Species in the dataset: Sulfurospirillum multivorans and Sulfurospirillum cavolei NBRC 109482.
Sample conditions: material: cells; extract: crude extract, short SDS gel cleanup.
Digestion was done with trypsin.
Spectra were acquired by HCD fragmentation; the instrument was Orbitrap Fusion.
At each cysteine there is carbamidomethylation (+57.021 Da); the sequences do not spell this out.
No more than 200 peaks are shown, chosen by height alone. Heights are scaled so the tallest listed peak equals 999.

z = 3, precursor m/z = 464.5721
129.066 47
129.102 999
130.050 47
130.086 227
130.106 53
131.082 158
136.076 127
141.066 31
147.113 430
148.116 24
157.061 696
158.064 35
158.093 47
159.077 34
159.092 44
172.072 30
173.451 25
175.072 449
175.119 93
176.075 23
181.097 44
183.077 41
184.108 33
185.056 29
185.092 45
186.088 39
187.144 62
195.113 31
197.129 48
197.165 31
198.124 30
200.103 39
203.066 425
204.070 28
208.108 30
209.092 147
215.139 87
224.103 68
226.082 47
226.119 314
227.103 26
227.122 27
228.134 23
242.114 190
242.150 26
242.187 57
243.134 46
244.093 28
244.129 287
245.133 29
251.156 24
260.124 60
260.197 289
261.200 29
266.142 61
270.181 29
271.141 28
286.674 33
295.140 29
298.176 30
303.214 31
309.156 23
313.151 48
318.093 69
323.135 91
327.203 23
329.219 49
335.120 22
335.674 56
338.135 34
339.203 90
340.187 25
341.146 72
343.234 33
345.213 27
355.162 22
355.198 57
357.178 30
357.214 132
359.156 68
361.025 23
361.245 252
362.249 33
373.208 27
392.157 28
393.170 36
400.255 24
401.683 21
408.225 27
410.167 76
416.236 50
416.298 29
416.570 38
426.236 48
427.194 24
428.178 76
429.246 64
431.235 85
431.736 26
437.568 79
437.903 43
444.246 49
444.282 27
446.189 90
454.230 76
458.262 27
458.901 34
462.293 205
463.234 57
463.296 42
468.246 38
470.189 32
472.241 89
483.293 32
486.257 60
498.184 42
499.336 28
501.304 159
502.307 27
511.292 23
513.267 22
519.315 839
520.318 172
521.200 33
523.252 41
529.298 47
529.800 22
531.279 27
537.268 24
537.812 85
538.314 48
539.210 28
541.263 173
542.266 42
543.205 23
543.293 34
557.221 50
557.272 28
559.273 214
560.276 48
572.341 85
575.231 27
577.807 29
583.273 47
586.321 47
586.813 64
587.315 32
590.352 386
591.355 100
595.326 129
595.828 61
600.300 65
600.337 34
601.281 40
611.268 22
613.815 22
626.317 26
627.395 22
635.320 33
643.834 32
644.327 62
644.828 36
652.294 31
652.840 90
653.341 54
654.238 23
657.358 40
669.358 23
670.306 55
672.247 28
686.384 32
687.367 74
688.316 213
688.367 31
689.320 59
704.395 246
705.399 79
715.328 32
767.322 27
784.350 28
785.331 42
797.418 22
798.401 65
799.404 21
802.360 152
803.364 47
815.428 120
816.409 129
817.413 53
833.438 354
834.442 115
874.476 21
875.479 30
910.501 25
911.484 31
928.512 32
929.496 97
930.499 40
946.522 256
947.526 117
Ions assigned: 147.113 (y1 +K); 260.197 (y2 +L); 361.245 (y3 +T); 462.293 (y4 +T); 519.315 (y5 +G); 590.352 (y6 +A); 704.395 (y7 +N); 833.438 (y8 +E); 946.522 (y9 +I); 537.812 (y10++ +K); 595.326 (y11++ +D); 652.840 (y12++ +D); 203.066 (b2 +SD); 318.093 (b3 +D); 446.189 (b4 +K); 559.273 (b5 +I); 688.316 (b6 +E); 802.360 (b7 +N); 401.683 (b7++); 129.102 (y1-H2O); 130.086 (y1-NH3); 242.187 (y2-H2O); 343.234 (y3-H2O); 444.282 (y4-H2O); 501.304 (y5-H2O); 251.156 (y5-H2O++); 572.341 (y6-H2O); 286.674 (y6-H2O++); 686.384 (y7-H2O); 687.367 (y7-NH3); 815.428 (y8-H2O); 816.409 (y8-NH3); 928.512 (y9-H2O); 929.496 (y9-NH3); 529.298 (y10-NH3++); 586.321 (y11-H2O++); 586.813 (y11-NH3++); 643.834 (y12-H2O++); 644.327 (y12-NH3++); 185.056 (b2-H2O); 428.178 (b4-H2O); 541.263 (b5-H2O); 670.306 (b6-H2O); 784.350 (b7-H2O); 785.331 (b7-NH3); 393.170 (b7-NH3++); 175.072 (a2); 531.279 (a5); 458.901 (precursor-NH3+++); 129.066 (internal AG); 131.082 (internal GT-CO); 141.066 (internal GT-H2O); 158.093 (internal NA-CO); 159.077 (internal GT); 186.088 (internal NA); 187.144 (internal TL-CO); 197.129 (internal TL-H2O); 215.139 (internal TL); 226.082 (internal EN-H2O); 242.114 (internal GTT-H2O); 243.134 (internal IE); 244.093 (internal EN); 244.129 (internal DK); 260.124 (internal GTT); 357.178 (internal IEN); 357.214 (internal DKI); 359.156 (internal DDK); 373.208 (internal GTTL); 472.241 (internal DDKI); 486.257 (internal DKIE); 130.106 (y1-H2O M+1); 148.116 (y1 M+1); 176.075 (a2 M+1); 204.070 (b2 M+1); 245.133 (internal DK M+1); 261.200 (y2 M+1); 362.249 (y3 M+1); 463.296 (y4 M+1); 502.307 (y5-H2O M+1); 520.318 (y5 M+1); 529.800 (y10-NH3++ M+1); 538.314 (y10++ M+1); 542.266 (b5-H2O M+1); 560.276 (b5 M+1); 587.315 (y11-NH3++ M+1); 591.355 (y6 M+1); 595.828 (y11++ M+1); 644.828 (y12-NH3++ M+1); 653.341 (y12++ M+1); 688.367 (y7-NH3 M+1); 689.320 (b6 M+1); 705.399 (y7 M+1); 803.364 (b7 M+1); 817.413 (y8-NH3 M+1); 834.442 (y8 M+1); 930.499 (y9-NH3 M+1); 947.526 (y9 M+1)
Match: SDDKIENAGTTLK
Confidence: almost certain
Lower-ranked matches: none close
Explained intensity: 69%; Cleavages seen: 12 of 12; Protein match: Formate dehydrogenase, subunit alpha FdhA (fdhA2, A0AA86E0M0); Species: Sulfurospirillum multivorans; Precursor neutral mass: 1390.694 Da